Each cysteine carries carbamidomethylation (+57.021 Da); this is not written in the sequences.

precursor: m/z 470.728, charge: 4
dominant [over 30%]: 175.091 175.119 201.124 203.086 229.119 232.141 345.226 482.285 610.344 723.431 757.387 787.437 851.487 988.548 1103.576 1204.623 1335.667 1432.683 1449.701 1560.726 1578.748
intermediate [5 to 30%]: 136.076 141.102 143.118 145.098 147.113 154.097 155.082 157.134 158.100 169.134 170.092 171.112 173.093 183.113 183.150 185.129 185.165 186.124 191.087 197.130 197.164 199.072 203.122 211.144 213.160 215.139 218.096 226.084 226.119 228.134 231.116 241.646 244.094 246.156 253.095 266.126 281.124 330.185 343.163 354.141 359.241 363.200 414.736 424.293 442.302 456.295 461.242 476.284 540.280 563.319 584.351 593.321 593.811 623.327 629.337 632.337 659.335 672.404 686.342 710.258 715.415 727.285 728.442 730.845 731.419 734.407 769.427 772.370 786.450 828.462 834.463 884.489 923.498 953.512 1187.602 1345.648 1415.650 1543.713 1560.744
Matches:
- AMVENMTDHQIQHLGR (prob. 0.99)
Mods: none | Elemental formula: C77H126N26O25S2 | Calculated monoisotopic mass: 1878.8829 Da | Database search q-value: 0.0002 | Protein match: Pyruvate dehydrogenase E1 component (aceE1, A0ABY3Z6V9) | Neutral mass: 1878.883 Da
Ion assignments: 175.119 y1; 232.141 y2; 345.226 y3; 482.285 y4; 241.646 y4++; 610.344 y5; 723.431 y6; 851.487 y7; 988.548 y8; 330.185 y8+++; 1103.576 y9; 1204.623 y10; 1335.667 y11; 1449.701 y12; 1578.748 y13; 203.086 b2; 593.321 y5-NH3; 834.463 y7-NH3; 1187.602 y10-NH3; 593.811 y10-H2O++; 659.335 y11-H2O++; 1432.683 y12-NH3; 1560.726 y13-H2O; 175.091 a2; 143.118 int. LG-CO; 171.112 int. LG; 201.124 int. VE-CO; 203.122 int. MV-CO; 226.084 int. EN-H2O; 229.119 int. VE; 231.116 int. MV; 244.094 int. EN; 253.095 int. DH; 266.126 int. HQ; 343.163 int. VEN; 354.141 int. TDH

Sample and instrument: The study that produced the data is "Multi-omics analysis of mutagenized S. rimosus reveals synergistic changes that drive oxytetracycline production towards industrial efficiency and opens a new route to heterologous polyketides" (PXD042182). The sample originates from Streptomyces rimosus subsp. rimosus. Conditions of this sample: material: cells. Digestion was done with trypsin. Measurements were performed with Q Exactive HF as the instrument. The software merged each recognised isotope cluster into one peak at charge 1.